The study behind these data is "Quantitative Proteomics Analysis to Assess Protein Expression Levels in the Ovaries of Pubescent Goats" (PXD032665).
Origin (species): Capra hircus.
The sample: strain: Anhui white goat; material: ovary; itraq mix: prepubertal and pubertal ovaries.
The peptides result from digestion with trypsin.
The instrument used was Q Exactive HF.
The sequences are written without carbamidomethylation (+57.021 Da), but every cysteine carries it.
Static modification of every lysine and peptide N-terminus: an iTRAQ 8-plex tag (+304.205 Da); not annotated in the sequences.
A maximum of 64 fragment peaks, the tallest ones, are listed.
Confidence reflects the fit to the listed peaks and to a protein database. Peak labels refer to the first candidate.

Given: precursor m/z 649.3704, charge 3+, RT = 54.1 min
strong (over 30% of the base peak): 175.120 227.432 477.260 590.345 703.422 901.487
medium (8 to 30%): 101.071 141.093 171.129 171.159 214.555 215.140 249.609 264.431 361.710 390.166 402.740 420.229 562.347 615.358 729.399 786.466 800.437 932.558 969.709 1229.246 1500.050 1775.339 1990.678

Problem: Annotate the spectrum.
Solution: 175.12 y1 | 615.36 y5 | 729.40 y6 | 800.44 y7 | 901.49 y8 | 477.26 b2 | 590.35 b3 | 703.42 b4 | 786.47 b5-H2O | 562.35 a3 | 215.14 internal IT | 101.07 Q immonium

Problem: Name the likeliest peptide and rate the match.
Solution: DGIITQLTANLQQAR (secure, 99%)

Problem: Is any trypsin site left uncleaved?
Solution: Missed cleavages: none.

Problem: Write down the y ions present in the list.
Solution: y1, y5, y6, y7 and y8.